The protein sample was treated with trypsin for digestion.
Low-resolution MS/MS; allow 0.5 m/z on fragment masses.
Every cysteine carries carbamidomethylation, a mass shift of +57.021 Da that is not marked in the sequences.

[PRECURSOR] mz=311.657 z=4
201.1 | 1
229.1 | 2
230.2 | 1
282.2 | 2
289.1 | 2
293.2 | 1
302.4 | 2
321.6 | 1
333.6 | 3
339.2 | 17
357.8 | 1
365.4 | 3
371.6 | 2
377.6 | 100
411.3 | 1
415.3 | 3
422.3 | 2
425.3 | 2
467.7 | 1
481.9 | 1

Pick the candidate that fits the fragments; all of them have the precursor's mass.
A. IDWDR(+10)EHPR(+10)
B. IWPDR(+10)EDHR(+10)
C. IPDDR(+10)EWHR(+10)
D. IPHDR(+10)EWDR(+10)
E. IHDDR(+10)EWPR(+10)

A fits best. For the b and y ions, the match counts are 8 for A, 2 for B, 1 for C, 1 for D and 5 for E.

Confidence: 0.95
Peak identities:
282.2	y2
339.2	y7+++
377.6	y8+++